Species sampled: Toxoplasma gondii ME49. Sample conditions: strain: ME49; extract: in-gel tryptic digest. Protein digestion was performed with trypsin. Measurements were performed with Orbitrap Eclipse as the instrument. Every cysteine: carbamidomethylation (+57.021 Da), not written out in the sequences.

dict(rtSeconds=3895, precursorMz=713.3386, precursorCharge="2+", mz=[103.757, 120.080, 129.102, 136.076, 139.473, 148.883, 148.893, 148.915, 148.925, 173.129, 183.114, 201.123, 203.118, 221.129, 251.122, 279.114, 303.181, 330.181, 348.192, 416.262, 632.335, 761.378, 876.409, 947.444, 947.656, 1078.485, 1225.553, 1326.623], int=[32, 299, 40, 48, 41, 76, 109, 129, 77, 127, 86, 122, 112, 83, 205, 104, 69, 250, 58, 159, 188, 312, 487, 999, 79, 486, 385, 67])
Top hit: VTFMADETDLAGR
Probability correct: 0.99
Other contenders: -
Modified residues: none; Calculated monoisotopic mass: 1424.6606 Da; Mass error: +1.4 ppm; Source protein: Ribosomal protein RPS28 (RPS28, A0A125YJ28); Residues: 77-89
Marked peaks:
303.18,y3 +AGR
416.26,y4 +L
632.34,y6 +TD
761.38,y7 +E
876.41,y8 +D
947.44,y9 +A
1078.49,y10 +M
1225.55,y11 +F
201.12,b2 +VT
348.19,b3 +F
183.11,b2-H2O
330.18,b3-H2O
173.13,a2
251.12,internal FM-CO
279.11,internal FM
120.08,F immonium